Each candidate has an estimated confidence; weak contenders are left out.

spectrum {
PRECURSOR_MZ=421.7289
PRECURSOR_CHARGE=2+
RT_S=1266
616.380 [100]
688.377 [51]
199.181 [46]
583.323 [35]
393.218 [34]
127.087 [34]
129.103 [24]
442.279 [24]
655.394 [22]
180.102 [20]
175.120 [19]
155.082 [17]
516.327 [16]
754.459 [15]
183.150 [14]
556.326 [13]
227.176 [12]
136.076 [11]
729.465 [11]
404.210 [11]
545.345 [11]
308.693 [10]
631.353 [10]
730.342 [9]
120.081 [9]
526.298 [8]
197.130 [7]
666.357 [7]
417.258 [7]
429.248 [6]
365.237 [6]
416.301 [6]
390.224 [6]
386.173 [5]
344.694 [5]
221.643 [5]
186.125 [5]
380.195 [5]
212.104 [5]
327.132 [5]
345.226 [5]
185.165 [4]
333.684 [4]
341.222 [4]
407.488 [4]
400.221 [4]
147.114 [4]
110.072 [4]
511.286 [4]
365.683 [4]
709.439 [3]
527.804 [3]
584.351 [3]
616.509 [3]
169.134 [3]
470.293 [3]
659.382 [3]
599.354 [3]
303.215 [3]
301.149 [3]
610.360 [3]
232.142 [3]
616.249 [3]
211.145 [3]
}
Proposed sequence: GPGDVNKR, high, 99%
Theoretical neutral mass: 841.4406 Da
Share of listed intensity explained: 27%
Cleavages seen: 7 of 7
Protein: NADPH-dependent 2,4-dienoyl-CoA reductase, sulfur reductase (SAMN02745219_03268, A0A1M6LXL7)
Position in protein: 406-413
Precursor neutral mass: 841.443 Da
Cleavage: one end was not made by the enzyme
Order not fixed by the main ion series: none
Fragment assignments:
175.120  y1
303.215  y2
417.258  y3
516.327  y4
631.353  y5
688.377  y6
344.694  y6^2+
393.218  y7^2+
155.082  b2
212.104  b3
327.132  b4
127.087  a2

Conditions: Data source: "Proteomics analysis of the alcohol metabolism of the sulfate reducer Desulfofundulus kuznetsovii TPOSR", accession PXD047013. Sample from Desulfofundulus sp. TPOSR. Experimental condition: strain: TPOSR (DSM 110707); genome: GCF_011393055.1; material: cells; treatment: lactate (20 mM) as electron donor; time: mid-exponential phase. Protease: trypsin. MS instrument: Orbitrap Exploris 480 | fragmentation: HCD.